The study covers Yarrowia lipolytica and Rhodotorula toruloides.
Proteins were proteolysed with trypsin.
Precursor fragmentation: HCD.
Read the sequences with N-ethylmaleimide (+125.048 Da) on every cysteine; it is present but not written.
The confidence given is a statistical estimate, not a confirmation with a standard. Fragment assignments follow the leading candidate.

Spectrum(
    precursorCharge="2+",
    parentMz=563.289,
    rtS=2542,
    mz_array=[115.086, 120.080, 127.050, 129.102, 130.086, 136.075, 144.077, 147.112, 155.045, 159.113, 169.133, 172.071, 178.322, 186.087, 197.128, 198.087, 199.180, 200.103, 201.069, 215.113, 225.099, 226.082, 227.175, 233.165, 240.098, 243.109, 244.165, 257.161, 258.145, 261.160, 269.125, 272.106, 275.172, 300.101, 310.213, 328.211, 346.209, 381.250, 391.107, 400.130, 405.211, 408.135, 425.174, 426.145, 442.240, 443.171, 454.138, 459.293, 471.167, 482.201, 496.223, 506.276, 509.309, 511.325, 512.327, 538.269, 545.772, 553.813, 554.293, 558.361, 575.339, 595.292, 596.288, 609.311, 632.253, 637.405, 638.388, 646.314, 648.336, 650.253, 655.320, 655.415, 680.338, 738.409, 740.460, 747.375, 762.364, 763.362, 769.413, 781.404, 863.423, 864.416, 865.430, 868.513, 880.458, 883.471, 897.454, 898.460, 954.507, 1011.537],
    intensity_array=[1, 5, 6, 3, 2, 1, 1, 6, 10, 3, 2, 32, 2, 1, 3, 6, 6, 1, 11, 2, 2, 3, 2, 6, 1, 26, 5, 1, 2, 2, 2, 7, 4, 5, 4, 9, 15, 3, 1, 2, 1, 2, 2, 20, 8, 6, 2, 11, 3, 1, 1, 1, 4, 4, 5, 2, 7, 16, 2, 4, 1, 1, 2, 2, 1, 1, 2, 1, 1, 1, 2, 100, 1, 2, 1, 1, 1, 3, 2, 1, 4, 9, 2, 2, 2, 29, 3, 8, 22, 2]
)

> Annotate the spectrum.
147.112 = y1+, 275.172 = y2+, 346.209 = y3+, 459.293 = y4+, 558.361 = y5+, 655.415 = y6+, 328.211 = y6++, 883.471 = y7+, 442.240 = y7++, 954.507 = y8+, 172.071 = b2+, 243.109 = b3+, 471.167 = b4+, 129.102 = y1-H2O+, 130.086 = y1-NH3+, 257.161 = y2-H2O+, 258.145 = y2-NH3+, 638.388 = y6-NH3+, 155.045 = b2-NH3+, 225.099 = b3-H2O+, 226.082 = b3-NH3+, 454.138 = b4-NH3+, 762.364 = b7-H2O+, 144.077 = a2+, 215.113 = a3+, 443.171 = a4+, 169.133 = int(PV-CO), 186.087 = int(NA), 197.128 = int(PV), 200.103 = int(AQ), 272.106 = int(AC-CO), 300.101 = int(AC), 310.213 = int(PVI), 381.250 = int(PVIA), 496.223 = int(ACPV), 509.309 = int(PVIAQ), 538.269 = int(CPVI)

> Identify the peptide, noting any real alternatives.
GNACPVIAQK (near certain)

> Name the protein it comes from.
Fatty acid synthase subunit alpha (FAS1, A0A2Z6EZ44, Rhodotorula toruloides), residues 2620 to 2629; number of other genes with the same peptide: 2.

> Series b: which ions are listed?
b2, b3 and b4.